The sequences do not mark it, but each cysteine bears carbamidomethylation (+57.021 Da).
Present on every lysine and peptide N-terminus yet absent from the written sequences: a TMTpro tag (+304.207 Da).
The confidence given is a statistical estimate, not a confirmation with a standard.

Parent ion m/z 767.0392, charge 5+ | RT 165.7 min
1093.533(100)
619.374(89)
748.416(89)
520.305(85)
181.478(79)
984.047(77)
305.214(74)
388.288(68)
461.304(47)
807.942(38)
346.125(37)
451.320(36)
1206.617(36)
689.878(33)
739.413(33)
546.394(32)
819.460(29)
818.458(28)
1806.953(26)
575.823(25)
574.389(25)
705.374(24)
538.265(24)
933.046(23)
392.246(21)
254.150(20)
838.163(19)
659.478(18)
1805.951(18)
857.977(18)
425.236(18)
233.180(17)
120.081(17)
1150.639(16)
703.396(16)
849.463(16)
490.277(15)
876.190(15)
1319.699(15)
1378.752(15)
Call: SQVETEDLILKPGVVHVIDIDRGEEK
Probability: 99%
Chemical formula: C151[13C]21H287N37[15N]6O53; Monoisotopic mass: 3830.1611 Da; Mass error: -0.4 ppm; Bond coverage: 14 of 25; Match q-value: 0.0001; Source protein: Aquaporin-4 (Aqp4, P55088); Location: 285-310; Organism: Mus musculus; Observed mass: 3830.160 Da
Matched peaks: 451.320 y1; 1150.639 y7; 575.823 y7++; 1378.752 y9; 689.878 y9++; 739.413 y10++; 807.942 y11++; 984.047 y15++; 838.163 y17+++; 392.246 b1; 520.305 b2; 619.374 b3; 748.416 b4; 849.463 b5; 1093.533 b7; 1206.617 b8; 1319.699 b9; 933.046 b11++; 254.150 int PGV; 346.125 int TED; 490.277 int PGVVH; 546.394 int LK; 659.478 int ILK; 305.214 cleaved tag

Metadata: The study's record names Homo sapiens and Mus musculus. Sample details: run type: fraction series; material: hippocampus; tmt channels: wild type and Crbn knockout mice (4 each); fraction: 7. Protease: trypsin. Spectra from Orbitrap Eclipse, fragmentation method HCD.